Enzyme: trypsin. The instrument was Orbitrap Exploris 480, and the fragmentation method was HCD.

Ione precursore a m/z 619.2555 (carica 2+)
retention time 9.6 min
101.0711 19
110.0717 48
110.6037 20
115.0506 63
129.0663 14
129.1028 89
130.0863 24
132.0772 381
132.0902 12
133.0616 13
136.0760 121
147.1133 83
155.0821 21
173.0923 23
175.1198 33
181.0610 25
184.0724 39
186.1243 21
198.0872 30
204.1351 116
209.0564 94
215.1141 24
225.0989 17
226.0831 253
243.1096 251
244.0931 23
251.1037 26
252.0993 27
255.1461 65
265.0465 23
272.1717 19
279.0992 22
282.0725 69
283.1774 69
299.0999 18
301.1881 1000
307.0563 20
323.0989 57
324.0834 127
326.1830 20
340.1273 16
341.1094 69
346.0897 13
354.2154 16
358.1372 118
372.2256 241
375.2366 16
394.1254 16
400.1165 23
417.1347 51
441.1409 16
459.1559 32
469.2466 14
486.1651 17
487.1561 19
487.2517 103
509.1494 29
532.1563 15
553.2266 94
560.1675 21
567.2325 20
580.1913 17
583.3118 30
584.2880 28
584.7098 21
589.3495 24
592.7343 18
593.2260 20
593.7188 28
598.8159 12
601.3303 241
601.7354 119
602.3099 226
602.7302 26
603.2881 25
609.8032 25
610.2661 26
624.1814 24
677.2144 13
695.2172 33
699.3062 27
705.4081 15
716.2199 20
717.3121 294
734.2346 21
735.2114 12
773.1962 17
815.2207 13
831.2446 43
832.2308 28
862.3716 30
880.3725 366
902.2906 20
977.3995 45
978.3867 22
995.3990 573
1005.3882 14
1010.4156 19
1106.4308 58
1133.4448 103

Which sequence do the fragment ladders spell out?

The precursor has m/z 619.2555 and charge 2+, which gives a neutral mass of 1236.496 Da.

Here is the y series, read from the C-terminus and starting from water plus a proton (19.018):
y1 147.1133: +128.0955 = K
y2 204.1351: +57.0218 = G
y3 301.1881: +97.0530 = P
y4 372.2256: +71.0375 = A
y5 487.2517: +115.0261 = D
y7 717.3121: +230.0604 = maybe D + D
y8 880.3725: +163.0604 = Y
y9 995.3990: +115.0265 = D
Whole peptide (MH+) minus the last y ion: 242.10 = a gap, perhaps N + Q

b fragments, read from the N-terminus, starting with one proton (1.007):
b2 243.1096: +242.1023 = a gap, perhaps N + Q
b3 358.1372: +115.0276 = D

What the steps support is [gap 242.1023]DY[gap 230.0604]DAPGK; they leave the rest open.

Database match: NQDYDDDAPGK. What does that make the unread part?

Gap 242.1023 -> NQ (242.102)
Gap 230.0604 -> DD (230.054)
The whole peptide comes to 1236.489 Da, against 1236.496 measured.

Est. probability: 99%
Peak identities:
101.0711 → Imm-Q
129.1028 → y1-H2O
130.0863 → y1-NH3
136.0760 → Imm-Y
147.1133 → y1
155.0821 → int. PG
186.1243 → y2-H2O
204.1351 → y2
215.1141 → a2
225.0989 → b2-H2O
226.0831 → b2-NH3
243.1096 → b2
244.0931 → int. QD
251.1037 → int. DY-CO
279.0992 → int. DY
283.1774 → y3-H2O
301.1881 → y3
340.1273 → b3-H2O
341.1094 → b3-NH3
346.0897 → int. DDD
354.2154 → y4-H2O
358.1372 → b3
372.2256 → y4
394.1254 → int. DYD
469.2466 → y5-H2O
487.2517 → y5
509.1494 → int. DYDD
553.2266 → y10-H2O²⁺
717.3121 → y7
734.2346 → b6-NH3
880.3725 → y8
995.3990 → y9
1106.4308 → y10-NH3